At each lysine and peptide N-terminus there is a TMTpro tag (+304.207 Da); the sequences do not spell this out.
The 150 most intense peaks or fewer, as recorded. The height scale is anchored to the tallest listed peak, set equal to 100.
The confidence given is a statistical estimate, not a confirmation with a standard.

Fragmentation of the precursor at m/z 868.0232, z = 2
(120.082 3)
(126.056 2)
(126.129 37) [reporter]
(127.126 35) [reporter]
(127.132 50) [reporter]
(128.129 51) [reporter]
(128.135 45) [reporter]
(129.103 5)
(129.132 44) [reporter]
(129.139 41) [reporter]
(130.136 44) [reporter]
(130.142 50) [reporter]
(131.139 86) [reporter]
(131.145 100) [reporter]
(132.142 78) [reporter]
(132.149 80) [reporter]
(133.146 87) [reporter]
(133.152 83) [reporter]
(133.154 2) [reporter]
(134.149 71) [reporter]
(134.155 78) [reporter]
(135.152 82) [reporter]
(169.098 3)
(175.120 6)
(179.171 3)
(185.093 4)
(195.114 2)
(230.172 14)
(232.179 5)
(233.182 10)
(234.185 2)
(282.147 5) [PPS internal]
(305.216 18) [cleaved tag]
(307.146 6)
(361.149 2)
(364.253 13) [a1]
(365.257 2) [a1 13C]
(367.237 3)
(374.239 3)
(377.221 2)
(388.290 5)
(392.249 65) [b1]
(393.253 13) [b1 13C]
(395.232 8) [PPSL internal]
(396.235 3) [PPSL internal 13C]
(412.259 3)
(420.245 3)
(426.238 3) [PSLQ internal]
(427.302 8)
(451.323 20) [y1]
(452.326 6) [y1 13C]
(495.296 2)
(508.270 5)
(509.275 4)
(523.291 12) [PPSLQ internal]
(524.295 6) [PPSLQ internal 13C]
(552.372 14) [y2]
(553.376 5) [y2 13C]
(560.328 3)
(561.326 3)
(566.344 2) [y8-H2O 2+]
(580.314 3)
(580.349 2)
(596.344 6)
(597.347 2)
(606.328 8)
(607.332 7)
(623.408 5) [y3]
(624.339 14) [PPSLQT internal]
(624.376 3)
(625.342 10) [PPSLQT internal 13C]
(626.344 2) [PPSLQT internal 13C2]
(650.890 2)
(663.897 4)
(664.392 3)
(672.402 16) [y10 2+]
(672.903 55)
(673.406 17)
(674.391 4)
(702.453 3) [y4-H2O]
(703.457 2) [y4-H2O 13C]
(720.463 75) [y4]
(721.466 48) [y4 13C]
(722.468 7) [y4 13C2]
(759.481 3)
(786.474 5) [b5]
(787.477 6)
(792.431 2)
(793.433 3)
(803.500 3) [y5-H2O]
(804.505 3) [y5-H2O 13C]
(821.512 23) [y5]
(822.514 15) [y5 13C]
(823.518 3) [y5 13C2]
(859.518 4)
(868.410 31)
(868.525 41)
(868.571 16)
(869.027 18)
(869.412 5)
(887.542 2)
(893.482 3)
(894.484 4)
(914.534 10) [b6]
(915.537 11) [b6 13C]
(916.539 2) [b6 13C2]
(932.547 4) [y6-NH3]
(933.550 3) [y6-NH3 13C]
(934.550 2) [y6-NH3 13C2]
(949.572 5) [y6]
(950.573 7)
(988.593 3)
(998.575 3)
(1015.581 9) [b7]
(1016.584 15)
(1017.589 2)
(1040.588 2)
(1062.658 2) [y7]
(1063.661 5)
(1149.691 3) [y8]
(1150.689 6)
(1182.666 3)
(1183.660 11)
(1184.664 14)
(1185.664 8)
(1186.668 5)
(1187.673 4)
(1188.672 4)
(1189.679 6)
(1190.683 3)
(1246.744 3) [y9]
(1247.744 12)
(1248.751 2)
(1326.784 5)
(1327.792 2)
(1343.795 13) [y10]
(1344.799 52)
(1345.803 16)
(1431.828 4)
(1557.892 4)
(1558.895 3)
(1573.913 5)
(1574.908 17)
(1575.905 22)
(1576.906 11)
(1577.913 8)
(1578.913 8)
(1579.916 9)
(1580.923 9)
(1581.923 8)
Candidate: SPPSLQTPATK
Estimated confidence: confident
PTMs: only the fixed ones | Calculated monoisotopic mass: 1734.0173 Da | Intensity explained: 71% | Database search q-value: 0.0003 | Source protein: Metastasis-associated protein MTA3 (Mta3, Q924K8) | Protein positions: 547-557 | Species: Mus musculus | Observed mass: 1734.032 Da | Order not fixed by the main ion series: none

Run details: Source organism: Mus musculus. Digestion of the proteins employed trypsin. Peptides were fragmented with HCD and the spectra were recorded on Orbitrap Exploris 480.